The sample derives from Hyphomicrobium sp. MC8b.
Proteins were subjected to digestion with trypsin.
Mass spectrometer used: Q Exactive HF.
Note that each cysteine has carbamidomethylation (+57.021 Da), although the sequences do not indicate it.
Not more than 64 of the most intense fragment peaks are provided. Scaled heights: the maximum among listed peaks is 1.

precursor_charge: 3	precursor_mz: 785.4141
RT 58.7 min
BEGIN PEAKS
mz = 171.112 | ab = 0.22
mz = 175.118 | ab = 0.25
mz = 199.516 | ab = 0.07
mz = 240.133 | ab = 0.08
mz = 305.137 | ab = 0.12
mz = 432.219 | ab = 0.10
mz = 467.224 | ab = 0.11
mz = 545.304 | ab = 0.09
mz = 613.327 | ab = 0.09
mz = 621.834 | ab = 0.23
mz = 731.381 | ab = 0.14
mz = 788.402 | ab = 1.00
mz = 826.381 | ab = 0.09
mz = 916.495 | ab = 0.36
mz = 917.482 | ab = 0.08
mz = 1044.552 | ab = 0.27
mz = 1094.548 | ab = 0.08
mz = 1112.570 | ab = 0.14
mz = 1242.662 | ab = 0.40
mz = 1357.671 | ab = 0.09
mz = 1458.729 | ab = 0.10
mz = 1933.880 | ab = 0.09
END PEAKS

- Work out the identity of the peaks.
  175.118 = y1 | 432.219 = y3 | 731.381 = y5 | 788.402 = y6 | 916.495 = y7 | 1044.552 = y8 | 1242.662 = y10 | 621.834 = y10^2+ | 1357.671 = y11 | 1458.729 = y12 | 171.112 = b2 | 545.304 = b5 | 1112.570 = b10 | 1094.548 = b10-H2O | 467.224 = int HITD

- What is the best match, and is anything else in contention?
  IGVQFTHITDPTQKGWIQER
Certainty: high, 99%
Competing matches: -

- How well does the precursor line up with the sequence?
  +1.1 ppm, based on a calculated m/z of 785.4132.

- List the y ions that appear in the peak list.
  y1, y3, y5, y6, y7, y8, y10, y11 and y12.